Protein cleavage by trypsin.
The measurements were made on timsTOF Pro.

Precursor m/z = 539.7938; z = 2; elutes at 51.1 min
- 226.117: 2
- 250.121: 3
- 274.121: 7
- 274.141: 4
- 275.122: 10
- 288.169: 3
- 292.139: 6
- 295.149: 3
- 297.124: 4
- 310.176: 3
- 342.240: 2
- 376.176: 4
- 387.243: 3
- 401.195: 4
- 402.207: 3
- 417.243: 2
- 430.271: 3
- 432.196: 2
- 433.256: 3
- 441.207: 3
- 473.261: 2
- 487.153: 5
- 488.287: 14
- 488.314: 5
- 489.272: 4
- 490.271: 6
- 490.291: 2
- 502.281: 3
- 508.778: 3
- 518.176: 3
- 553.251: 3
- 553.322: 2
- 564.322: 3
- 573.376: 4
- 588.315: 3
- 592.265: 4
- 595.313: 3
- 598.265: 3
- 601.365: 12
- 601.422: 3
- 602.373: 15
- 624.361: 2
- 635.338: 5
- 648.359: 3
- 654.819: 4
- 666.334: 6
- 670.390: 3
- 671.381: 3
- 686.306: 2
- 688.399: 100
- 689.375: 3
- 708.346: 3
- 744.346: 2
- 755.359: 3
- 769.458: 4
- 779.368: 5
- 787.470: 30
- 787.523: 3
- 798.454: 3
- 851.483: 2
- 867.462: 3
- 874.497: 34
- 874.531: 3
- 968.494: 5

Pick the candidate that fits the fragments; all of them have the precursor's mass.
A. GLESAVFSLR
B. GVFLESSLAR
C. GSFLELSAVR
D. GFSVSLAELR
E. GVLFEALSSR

(D)
Matched ions (b and y): 0 for A, 1 for B, 1 for C, 6 for D and 1 for E.

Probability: 0.99
Interpreted peaks: b3-H2O at 274.121, internal SVS at 274.141, y3 at 417.243, y4 at 488.287, y9-H2O 2+ at 502.281, y5 at 601.365, y6-H2O at 670.390, y6-NH3 at 671.381, y6 at 688.399, y7-H2O at 769.458, y7 at 787.470, y8 at 874.497